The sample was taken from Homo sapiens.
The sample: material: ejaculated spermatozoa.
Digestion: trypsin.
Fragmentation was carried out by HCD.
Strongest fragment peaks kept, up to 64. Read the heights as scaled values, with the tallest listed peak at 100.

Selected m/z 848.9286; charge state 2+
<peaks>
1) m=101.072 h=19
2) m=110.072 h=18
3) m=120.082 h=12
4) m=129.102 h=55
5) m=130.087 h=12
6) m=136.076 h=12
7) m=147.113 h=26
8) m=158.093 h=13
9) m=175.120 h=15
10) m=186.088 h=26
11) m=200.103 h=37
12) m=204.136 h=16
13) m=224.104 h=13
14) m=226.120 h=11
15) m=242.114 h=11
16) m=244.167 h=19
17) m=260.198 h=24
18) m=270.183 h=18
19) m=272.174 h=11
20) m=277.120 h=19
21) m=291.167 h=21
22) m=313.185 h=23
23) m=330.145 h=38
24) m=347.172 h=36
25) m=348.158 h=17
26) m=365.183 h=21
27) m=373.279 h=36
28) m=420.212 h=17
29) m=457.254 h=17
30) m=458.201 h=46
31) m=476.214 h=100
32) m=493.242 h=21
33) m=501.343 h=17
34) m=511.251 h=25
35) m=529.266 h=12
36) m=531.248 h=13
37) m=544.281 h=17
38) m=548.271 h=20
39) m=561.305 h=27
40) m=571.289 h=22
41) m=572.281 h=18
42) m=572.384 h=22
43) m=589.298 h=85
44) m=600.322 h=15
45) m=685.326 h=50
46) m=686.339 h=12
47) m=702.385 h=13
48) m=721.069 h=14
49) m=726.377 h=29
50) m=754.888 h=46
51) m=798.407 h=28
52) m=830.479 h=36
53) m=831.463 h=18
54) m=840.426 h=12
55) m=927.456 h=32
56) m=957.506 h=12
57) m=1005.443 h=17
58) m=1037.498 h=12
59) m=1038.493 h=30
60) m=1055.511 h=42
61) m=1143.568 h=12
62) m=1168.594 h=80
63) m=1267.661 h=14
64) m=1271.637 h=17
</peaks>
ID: TSGPSVIQEIHQESGK
Probability correct: 0.99
Elemental formula: C71H117N21O27
Calculated monoisotopic mass: 1695.8428 Da
Precursor mass error: -0.1 ppm
Matched intensity: 41%
From protein: Uncharacterized protein C10orf62 (C10orf62, Q5T681)
Location: 100-115
Neutral mass: 1695.843 Da
Residues whose order the peaks leave open: T1-S2, P4-S5
Labelled peaks:
<peaks>
1) m=101.072 h=19 (immonium Q)
2) m=110.072 h=18 (immonium H)
3) m=120.082 h=12 (n/a)
4) m=129.102 h=55 (y1-H2O)
5) m=130.087 h=12 (y1-NH3)
6) m=136.076 h=12 (n/a)
7) m=147.113 h=26 (y1)
8) m=158.093 h=13 (n/a)
9) m=175.120 h=15 (n/a)
10) m=186.088 h=26 (n/a)
11) m=200.103 h=37 (n/a)
12) m=204.136 h=16 (y2)
13) m=224.104 h=13 (internal SGP-H2O)
14) m=226.120 h=11 (n/a)
15) m=242.114 h=11 (internal SGP)
16) m=244.167 h=19 (n/a)
17) m=260.198 h=24 (n/a)
18) m=270.183 h=18 (n/a)
19) m=272.174 h=11 (n/a)
20) m=277.120 h=19 (n/a)
21) m=291.167 h=21 (y3)
22) m=313.185 h=23 (n/a)
23) m=330.145 h=38 (n/a)
24) m=347.172 h=36 (n/a)
25) m=348.158 h=17 (n/a)
26) m=365.183 h=21 (n/a)
27) m=373.279 h=36 (n/a)
28) m=420.212 h=17 (y4)
29) m=457.254 h=17 (n/a)
30) m=458.201 h=46 (n/a)
31) m=476.214 h=100 (n/a)
32) m=493.242 h=21 (n/a)
33) m=501.343 h=17 (n/a)
34) m=511.251 h=25 (b6-H2O)
35) m=529.266 h=12 (b6)
36) m=531.248 h=13 (y5-NH3)
37) m=544.281 h=17 (n/a)
38) m=548.271 h=20 (y5)
39) m=561.305 h=27 (n/a)
40) m=571.289 h=22 (n/a)
41) m=572.281 h=18 (n/a)
42) m=572.384 h=22 (n/a)
43) m=589.298 h=85 (n/a)
44) m=600.322 h=15 (n/a)
45) m=685.326 h=50 (y6)
46) m=686.339 h=12 (n/a)
47) m=702.385 h=13 (n/a)
48) m=721.069 h=14 (n/a)
49) m=726.377 h=29 (y13^2+)
50) m=754.888 h=46 (y14^2+)
51) m=798.407 h=28 (y7)
52) m=830.479 h=36 (n/a)
53) m=831.463 h=18 (n/a)
54) m=840.426 h=12 (prec-NH3^2+)
55) m=927.456 h=32 (y8)
56) m=957.506 h=12 (n/a)
57) m=1005.443 h=17 (n/a)
58) m=1037.498 h=12 (y9-H2O)
59) m=1038.493 h=30 (y9-NH3)
60) m=1055.511 h=42 (y9)
61) m=1143.568 h=12 (n/a)
62) m=1168.594 h=80 (y10)
63) m=1267.661 h=14 (y11)
64) m=1271.637 h=17 (n/a)
</peaks>